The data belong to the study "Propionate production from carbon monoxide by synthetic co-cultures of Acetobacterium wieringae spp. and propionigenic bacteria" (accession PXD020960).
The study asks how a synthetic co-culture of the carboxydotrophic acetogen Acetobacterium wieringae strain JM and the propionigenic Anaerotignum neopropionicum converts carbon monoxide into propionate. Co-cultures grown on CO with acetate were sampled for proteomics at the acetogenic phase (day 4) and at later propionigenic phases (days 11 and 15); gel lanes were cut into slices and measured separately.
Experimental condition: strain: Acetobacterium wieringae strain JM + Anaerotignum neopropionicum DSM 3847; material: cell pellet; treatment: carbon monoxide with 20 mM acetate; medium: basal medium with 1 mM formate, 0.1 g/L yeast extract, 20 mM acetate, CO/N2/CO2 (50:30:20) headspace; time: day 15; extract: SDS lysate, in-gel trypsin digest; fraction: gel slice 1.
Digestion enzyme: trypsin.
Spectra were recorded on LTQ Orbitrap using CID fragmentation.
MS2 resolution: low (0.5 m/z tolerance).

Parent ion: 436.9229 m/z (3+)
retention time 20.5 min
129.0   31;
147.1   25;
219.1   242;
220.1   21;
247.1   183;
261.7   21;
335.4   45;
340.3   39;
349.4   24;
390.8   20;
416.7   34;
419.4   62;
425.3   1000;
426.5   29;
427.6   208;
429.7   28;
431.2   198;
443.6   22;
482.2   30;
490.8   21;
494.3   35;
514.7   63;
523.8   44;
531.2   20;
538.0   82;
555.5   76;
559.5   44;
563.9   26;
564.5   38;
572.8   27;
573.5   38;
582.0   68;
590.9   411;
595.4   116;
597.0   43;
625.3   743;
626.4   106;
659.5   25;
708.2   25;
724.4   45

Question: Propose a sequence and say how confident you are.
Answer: KADKGTLTFTVK - 0.99

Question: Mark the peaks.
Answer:
590.9	y11²⁺
431.2	prec-H2O³⁺
595.4	y5
555.5	y10²⁺
494.3	y4
147.1	y1